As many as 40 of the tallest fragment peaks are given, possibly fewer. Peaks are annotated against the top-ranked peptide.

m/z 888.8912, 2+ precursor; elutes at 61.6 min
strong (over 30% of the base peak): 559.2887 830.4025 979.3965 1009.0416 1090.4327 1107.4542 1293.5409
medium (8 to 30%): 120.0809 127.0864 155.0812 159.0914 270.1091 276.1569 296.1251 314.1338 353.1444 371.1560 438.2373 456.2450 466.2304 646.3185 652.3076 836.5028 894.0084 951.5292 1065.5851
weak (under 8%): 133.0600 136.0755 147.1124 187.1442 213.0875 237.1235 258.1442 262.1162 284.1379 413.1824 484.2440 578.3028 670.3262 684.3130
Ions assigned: 147.1124: y1 +K; 276.1569: y2 +E; 559.2887: y4 +PW; 646.3185: y5 +S; 830.4025: y7 +PS; 979.3965: y8 +C(+45.99); 1107.4542: y9 +Q; 1293.5409: y10 +W; 155.0812: b2 +GP; 270.1091: b3 +D; 371.1560: b4 +T; 484.2440: b5 +L; 670.3262: b6 +W; 258.1442: y2-H2O; 1090.4327: y9-NH3; 353.1444: b4-H2O; 466.2304: b5-H2O; 652.3076: b6-H2O; 127.0864: a2; 456.2450: a5; 213.0875: int PD; 284.1379: int PW; 296.1251: int PDT-H2O; 314.1338: int PDT; 413.1824: int PWE; 159.0914: imm. W
Hits:
  GPDTLWQC(+45.99)PSSPWEK (0.99)
Modifications: methylthio (MMTS) blocking on C8
Chemical formula: C79H113N19O24S2
Theoretical neutral mass: 1775.7647 Da
Precursor error: +1.8 ppm
Matched intensity: 76%
From protein: Scavenger receptor cysteine-rich type 1 protein M130 (CD163, Q86VB7)
Protein positions: 898-912
Organism: Homo sapiens
Observed mass: 1775.768 Da

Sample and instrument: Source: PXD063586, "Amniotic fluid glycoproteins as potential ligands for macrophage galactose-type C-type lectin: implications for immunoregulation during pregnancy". The sample comes from Homo sapiens. The study tests whether human amniotic fluid glycoproteins bind the macrophage galactose-type C-type lectin (MGL, CLEC10A), a possible immunoregulatory route during pregnancy. Amniotic fluid proteins were isolated by MGL pull-down and by the GalNAc-binding lectins WFL and VVL, and identified by LC-MS/MS. MGL-isolated proteins were also separated by gel into fractions. Experimental condition: material: amniotic fluid. Protein digestion was performed with trypsin. Data acquired on Orbitrap Exploris 480.